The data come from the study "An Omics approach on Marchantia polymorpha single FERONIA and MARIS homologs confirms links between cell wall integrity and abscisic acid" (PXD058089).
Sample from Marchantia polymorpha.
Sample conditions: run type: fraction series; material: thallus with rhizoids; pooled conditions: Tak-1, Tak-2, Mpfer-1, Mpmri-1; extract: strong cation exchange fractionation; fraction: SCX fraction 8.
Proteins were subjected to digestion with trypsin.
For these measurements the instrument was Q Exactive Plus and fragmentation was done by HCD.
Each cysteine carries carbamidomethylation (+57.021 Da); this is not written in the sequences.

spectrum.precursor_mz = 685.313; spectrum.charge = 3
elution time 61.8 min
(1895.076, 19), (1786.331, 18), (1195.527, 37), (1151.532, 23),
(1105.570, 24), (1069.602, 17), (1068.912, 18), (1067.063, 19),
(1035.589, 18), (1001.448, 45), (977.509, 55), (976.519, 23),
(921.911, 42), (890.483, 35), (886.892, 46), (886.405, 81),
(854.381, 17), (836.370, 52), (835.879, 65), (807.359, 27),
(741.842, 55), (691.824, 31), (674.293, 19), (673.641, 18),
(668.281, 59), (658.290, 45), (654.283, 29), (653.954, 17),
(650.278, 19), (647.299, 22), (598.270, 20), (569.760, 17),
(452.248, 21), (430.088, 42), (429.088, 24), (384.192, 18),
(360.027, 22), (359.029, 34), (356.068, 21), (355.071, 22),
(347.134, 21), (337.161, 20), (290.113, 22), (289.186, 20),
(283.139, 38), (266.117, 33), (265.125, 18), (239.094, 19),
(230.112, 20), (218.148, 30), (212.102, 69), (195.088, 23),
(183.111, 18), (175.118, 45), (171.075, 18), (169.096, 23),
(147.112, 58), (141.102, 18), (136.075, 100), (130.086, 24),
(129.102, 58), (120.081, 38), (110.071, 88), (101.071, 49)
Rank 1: NPATGMTSVGHFDSAEYAAK
Est. probability: 99%
Modifications: none
Cleavages seen: 15 of 19
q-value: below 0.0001
Order not shown by the fragments: T7-V9, S14-E16
Annotation:
* 136.075 = Imm-Y
* 110.071 = Imm-H
* 886.405 = y17²⁺
* 212.102 = b2
* 835.879 = y16²⁺
* 129.102 = y1-H2O
* 147.112 = y1
* 741.842 = y14²⁺
* 836.370 = y8-H2O
* 1001.448 = y9
* 658.290 = b13²⁺
* 921.911 = y18²⁺
* 283.139 = b3
* 120.081 = Imm-F
* 1195.527 = y11
* 266.117 = b3-NH3
* 218.148 = y2
* 807.359 = y15²⁺
* 130.086 = y1-NH3
* 169.096 = int(PA)
* 195.088 = int(GH)
* 290.113 = int(TGM)
* 647.299 = y19³⁺
* 452.248 = y4
* 289.186 = y3
* 230.112 = int(ATG)
* 598.270 = y11²⁺
* 265.125 = b3-H2O
* 141.102 = int(PA-CO)
* 384.192 = b4
* 569.760 = y10²⁺
* 854.381 = y8